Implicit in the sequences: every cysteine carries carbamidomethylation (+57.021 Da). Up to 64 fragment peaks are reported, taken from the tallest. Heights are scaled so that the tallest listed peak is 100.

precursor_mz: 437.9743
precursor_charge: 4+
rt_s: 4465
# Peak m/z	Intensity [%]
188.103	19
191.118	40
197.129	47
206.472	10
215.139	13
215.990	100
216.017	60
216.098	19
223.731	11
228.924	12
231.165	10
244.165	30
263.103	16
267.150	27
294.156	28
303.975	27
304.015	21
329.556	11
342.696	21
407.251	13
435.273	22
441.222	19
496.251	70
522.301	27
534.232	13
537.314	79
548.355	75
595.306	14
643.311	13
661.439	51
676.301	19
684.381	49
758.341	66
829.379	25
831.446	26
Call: EIDRFDAAFFGVHPK
P(correct): 0.90
Molecular formula: C82H117N21O22 | Share of listed intensity explained: 45% | Protein: Fatty acid synthase (fasn, A0AC58GYB1) | Position in protein: 56-70 | Measured neutral mass: 1747.868 Da
Peak assignments: 537.31 (y5), 496.25 (b4-H2O), 758.34 (b6-H2O), 684.38 (y6), 191.12 (y3²⁺), 244.17 (y2), 294.16 (internal GVH), 831.45 (y7), 829.38 (b7-H2O), 342.70 (y6²⁺), 441.22 (internal FGVH), 215.14 (a2), 534.23 (internal DRFD), 643.31 (b5-H2O)

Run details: Taxon: Danio rerio. Sample conditions: material: photoreceptor outer segments (retina); genotype: bbs1 knockout; time: adult, 5 months; extract: sucrose gradient enriched outer segments. Protease for the digest: trypsin. The measurements used Q Exactive HF as the mass spectrometer and HCD for fragmentation.